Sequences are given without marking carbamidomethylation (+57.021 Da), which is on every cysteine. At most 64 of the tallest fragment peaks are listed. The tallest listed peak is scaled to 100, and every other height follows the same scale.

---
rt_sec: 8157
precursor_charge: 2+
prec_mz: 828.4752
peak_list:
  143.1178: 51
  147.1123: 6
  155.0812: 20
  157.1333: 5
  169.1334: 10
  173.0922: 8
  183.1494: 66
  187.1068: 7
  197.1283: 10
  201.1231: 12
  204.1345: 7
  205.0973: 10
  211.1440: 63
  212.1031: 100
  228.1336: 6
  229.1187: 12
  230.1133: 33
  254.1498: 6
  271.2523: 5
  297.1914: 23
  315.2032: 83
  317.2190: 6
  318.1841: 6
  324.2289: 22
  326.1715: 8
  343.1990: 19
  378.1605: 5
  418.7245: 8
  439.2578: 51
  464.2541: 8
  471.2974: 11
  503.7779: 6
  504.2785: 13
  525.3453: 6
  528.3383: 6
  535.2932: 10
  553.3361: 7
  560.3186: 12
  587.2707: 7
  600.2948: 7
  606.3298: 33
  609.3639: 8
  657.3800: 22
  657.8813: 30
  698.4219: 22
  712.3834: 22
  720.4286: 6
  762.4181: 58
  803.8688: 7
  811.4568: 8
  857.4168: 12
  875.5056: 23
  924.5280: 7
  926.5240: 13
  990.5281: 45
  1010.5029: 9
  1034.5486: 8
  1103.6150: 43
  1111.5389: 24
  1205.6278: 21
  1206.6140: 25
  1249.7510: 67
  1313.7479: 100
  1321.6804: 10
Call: ATGIPLIDLGVAAM(ox)LGK
Conf.: high, 99%
Calculated mass: 1654.9328 Da; Mass error: +1.9 ppm; Matched intensity: 72%; Species: Bdellovibrio bacteriovorus; Precursor neutral mass: 1654.936 Da; Order taken from the database: A1-T2, P5-L6, G10-V11
Marked peaks: 147.1123 y1, 155.0812 b2-H2O, 173.0922 b2, 183.1494 internal IP-CO, 187.1068 y2-NH3, 201.1231 internal ID-CO, 204.1345 y2, 211.1440 internal IP, 212.1031 b3-H2O, 228.1336 internal GVA, 229.1187 internal ID, 230.1133 b3, 315.2032 a4, 317.2190 y3, 324.2289 internal IPL, 343.1990 b4, 439.2578 internal PLID, 464.2541 y4, 535.2932 y5, 553.3361 b6, 606.3298 y6, 609.3639 internal PLIDLG, 657.3800 y13^2+, 657.8813 y13^2+ isotope, 698.4219 y8-CH4SO, 762.4181 y8, 875.5056 y9, 990.5281 y10, 1103.6150 y11, 1249.7510 y13-CH4SO, 1313.7479 y13

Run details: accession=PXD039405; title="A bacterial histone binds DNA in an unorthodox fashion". Sample details: organism: Bdellovibrio bacteriovorus; material: cells; extract: whole cell extract; method: Q Exactive, HCD, 120 min gradient. The peptides result from digestion with trypsin. Acquired with HCD fragmentation.